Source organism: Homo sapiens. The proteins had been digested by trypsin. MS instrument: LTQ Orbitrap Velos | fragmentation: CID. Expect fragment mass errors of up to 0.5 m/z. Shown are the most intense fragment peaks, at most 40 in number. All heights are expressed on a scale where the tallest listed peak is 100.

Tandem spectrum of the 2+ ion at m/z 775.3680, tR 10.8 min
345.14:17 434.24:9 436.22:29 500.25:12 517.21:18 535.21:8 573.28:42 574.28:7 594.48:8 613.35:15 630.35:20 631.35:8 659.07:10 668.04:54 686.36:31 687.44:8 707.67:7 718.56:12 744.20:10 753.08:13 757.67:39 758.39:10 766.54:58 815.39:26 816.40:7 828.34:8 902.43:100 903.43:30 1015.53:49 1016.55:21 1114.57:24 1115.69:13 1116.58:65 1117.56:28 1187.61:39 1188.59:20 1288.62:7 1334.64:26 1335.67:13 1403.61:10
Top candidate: [Carbamidomethyl]-GTFATLSELHC[Propionamide]DK
ID confidence: more likely than not
Measured neutral mass: 1548.721 Da
Identified fragments: 345.14 b3-H2O+ | 434.24 b4+ | 436.22 y3+ | 517.21 b5-H2O+ | 535.21 b5+ | 573.28 y4+ | 574.28 y4+ M+1 | 594.48 y10++ | 630.35 b6-H2O+ | 659.07 y11-H2O++ | 668.04 y11++ | 686.36 y5+ | 687.44 y5+ M+1 | 718.56 y12++ | 766.54 p-H2O++ | 815.39 y6+ | 816.40 y6+ M+1 | 902.43 y7+ | 903.43 y7+ M+1 | 1015.53 y8+ | 1016.55 y8+ M+1 | 1114.57 b10+ | 1115.69 b10+ M+1 | 1116.58 y9+ | 1117.56 y9+ M+1 | 1187.61 y10+ | 1188.59 y10+ M+1 | 1288.62 b11+ | 1334.64 y11+ | 1335.67 y11+ M+1 | 1403.61 b12+